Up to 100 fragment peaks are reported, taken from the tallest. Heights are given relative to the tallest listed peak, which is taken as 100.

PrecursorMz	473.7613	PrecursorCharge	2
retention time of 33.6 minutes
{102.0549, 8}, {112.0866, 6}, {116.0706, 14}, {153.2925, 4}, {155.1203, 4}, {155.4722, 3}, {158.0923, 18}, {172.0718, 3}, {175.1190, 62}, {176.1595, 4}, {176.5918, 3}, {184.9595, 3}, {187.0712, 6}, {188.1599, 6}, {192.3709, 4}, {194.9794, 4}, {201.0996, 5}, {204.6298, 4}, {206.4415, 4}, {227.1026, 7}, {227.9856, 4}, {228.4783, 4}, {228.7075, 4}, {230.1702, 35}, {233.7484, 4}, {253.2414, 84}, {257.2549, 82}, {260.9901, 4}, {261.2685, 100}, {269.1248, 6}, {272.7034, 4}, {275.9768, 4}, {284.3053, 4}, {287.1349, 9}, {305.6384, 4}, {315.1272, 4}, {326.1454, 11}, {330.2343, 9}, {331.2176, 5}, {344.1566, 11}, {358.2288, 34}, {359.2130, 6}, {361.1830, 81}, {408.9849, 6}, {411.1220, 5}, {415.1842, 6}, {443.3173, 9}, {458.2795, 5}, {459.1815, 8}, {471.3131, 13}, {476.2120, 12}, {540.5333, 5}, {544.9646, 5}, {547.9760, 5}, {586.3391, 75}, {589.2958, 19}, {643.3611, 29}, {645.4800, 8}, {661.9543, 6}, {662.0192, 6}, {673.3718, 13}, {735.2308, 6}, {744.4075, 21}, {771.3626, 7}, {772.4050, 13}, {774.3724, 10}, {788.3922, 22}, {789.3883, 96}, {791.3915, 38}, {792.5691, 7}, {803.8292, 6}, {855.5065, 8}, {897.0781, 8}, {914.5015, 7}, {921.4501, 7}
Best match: [TMT6plex]-AGIDGER (confidence 95%)
Calculated monoisotopic mass: 945.5082 Da | Precursor error: -0.2 ppm | Matched intensity: 41% | Bonds covered: 5 of 6 | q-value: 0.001 | Protein: Heat shock 70 kDa protein 12B (AM593_09397, A0A3L5TTX0) | Residues: 170-176
Assignments: 102.0549 (imm. E); 112.0866 (imm. R-NH3); 158.0923 (y1-NH3); 175.1190 (y1); 230.1702 (cleaved tag); 287.1349 (y2-NH3); 330.2343 (a2); 344.1566 (y3-NH3); 358.2288 (b2); 361.1830 (y3); 415.1842 (int IDGE); 443.3173 (a3); 459.1815 (y4-NH3); 471.3131 (b3); 476.2120 (y4); 586.3391 (b4); 589.2958 (y5); 643.3611 (b5); 744.4075 (a6); 772.4050 (b6)

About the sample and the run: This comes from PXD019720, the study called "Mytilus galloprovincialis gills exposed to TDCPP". Sample source (organism): Mytilus galloprovincialis. Recorded for this sample: run type: fraction series; material: gills; mixed conditions: control, solvent control (acetone) and TDCPP 10 µg/L at 7 and 28 days; extract: high pH reversed-phase peptide fraction; fraction: fraction 1. The proteins were cleaved with trypsin. Measurements were performed with LTQ Orbitrap Elite as the instrument.